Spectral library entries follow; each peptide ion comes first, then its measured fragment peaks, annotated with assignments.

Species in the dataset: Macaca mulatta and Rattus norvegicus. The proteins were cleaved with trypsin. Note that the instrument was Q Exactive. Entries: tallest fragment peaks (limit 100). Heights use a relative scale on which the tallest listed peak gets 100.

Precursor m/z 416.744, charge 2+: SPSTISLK
60.045 19 a1
70.066 100 P immonium
72.082 46
74.061 5 T immonium
84.045 6
84.082 23 K-NH3 immonium
86.097 34 L/I immonium
101.072 3
102.055 2
110.072 8
116.071 1
120.081 13
127.087 2
129.103 32 y1-H2O
129.111 2
130.087 15 y1-NH3
136.076 2
139.087 2
143.118 1
145.043 1
147.076 6
147.113 25 y1
155.081 2
157.097 53 a2
157.110 3
158.091 2
161.092 2
167.082 2 b2-H2O
171.150 41
175.071 2
175.120 10
185.092 35 b2
187.108 1
187.145 9 internal TI-CO
199.145 16
201.124 5 internal IS
215.140 2 internal TI
226.119 2
228.133 2
232.141 6
254.115 2 b3-H2O
256.075 2
260.198 11 y2
270.108 6
274.086 2
274.171 9
284.163 2
286.176 2
288.119 2
288.203 5
302.168 2
308.682 2
317.688 9
319.162 5
328.703 1
329.203 3
347.229 14 y3
353.180 2
355.160 3 b4-H2O
355.215 2
371.194 8
373.227 36 y7^2+
389.205 5 internal STIS
398.209 2
407.739 2 parent-H2O^2+
419.240 5
460.257 1
460.314 8 y4
466.266 2
468.250 1 b5-H2O
506.275 12
543.348 2 y5-H2O
547.334 14
559.319 6
561.366 12 y5
612.378 2
617.345 4
630.382 2 y6-H2O
634.367 32
648.392 49 y6
658.385 2
733.431 2
745.445 6 y7
P(correct): 95%